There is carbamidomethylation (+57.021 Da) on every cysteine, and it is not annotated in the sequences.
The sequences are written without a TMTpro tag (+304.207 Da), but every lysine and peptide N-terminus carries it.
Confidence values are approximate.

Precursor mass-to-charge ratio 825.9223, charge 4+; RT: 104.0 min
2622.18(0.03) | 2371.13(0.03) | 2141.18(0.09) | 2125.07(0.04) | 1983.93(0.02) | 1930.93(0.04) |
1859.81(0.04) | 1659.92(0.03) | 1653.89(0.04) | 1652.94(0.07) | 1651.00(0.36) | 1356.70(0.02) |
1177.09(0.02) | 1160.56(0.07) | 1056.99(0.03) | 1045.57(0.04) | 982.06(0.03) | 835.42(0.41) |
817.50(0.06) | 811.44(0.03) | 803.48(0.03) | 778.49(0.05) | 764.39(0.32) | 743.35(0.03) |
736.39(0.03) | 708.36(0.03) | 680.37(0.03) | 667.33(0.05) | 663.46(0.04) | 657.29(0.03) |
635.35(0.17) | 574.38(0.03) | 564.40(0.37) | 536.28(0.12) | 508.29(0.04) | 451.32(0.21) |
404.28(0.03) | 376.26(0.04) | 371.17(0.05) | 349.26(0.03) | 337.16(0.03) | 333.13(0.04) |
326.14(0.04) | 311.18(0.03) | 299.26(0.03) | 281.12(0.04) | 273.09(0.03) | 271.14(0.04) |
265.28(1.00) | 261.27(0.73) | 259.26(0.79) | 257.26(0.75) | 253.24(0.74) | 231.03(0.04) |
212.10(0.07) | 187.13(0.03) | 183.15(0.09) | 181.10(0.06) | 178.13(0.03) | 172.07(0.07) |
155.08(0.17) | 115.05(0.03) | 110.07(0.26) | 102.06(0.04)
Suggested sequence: ACVEAPGGNPICSLHDQGAGGNGNVLK (0.90)
Mass error: -1.1 ppm | Intensity explained: 29% | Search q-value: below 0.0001 | Observed mass: 3299.660 Da
Peak annotations:
2622.18(0.03) = unknown | 2371.13(0.03) = unknown | 2141.18(0.09) = unknown | 2125.07(0.04) = unknown | 1983.93(0.02) = unknown | 1930.93(0.04) = unknown |
1859.81(0.04) = unknown | 1659.92(0.03) = unknown | 1653.89(0.04) = unknown | 1652.94(0.07) = unknown | 1651.00(0.36) = unknown | 1356.70(0.02) = unknown |
1177.09(0.02) = unknown | 1160.56(0.07) = b9+ | 1056.99(0.03) = unknown | 1045.57(0.04) = unknown | 982.06(0.03) = unknown | 835.42(0.41) = b5+ |
817.50(0.06) = y5-NH3+ | 811.44(0.03) = unknown | 803.48(0.03) = unknown | 778.49(0.05) = unknown | 764.39(0.32) = b4+ | 743.35(0.03) = unknown |
736.39(0.03) = a4+ | 708.36(0.03) = unknown | 680.37(0.03) = unknown | 667.33(0.05) = y24++++ | 663.46(0.04) = y3+ | 657.29(0.03) = unknown |
635.35(0.17) = b3+ | 574.38(0.03) = unknown | 564.40(0.37) = y2+ | 536.28(0.12) = b2+ | 508.29(0.04) = a2+ | 451.32(0.21) = y1+ |
404.28(0.03) = unknown | 376.26(0.04) = b1+ | 371.17(0.05) = internal PIC | 349.26(0.03) = unknown | 337.16(0.03) = unknown | 333.13(0.04) = unknown |
326.14(0.04) = internal PGGN | 311.18(0.03) = unknown | 299.26(0.03) = unknown | 281.12(0.04) = unknown | 273.09(0.03) = unknown | 271.14(0.04) = internal GNV |
265.28(1.00) = unknown | 261.27(0.73) = unknown | 259.26(0.79) = unknown | 257.26(0.75) = unknown | 253.24(0.74) = unknown | 231.03(0.04) = unknown |
212.10(0.07) = internal PGG | 187.13(0.03) = unknown | 183.15(0.09) = unknown | 181.10(0.06) = unknown | 178.13(0.03) = unknown | 172.07(0.07) = unknown |
155.08(0.17) = unknown | 115.05(0.03) = unknown | 110.07(0.26) = imm H | 102.06(0.04) = imm E

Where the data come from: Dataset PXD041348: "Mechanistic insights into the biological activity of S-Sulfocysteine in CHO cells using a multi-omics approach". The sample derives from Cricetulus griseus. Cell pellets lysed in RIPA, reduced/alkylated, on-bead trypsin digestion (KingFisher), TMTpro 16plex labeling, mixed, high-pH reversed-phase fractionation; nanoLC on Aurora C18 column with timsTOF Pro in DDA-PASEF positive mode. The sample: run type: fraction series; strain: CHO-K1 GS; material: cells; extract: tryptic peptides, high pH reversed-phase fraction; fraction: fraction 3. The protease here was trypsin. The instrument used was timsTOF Pro.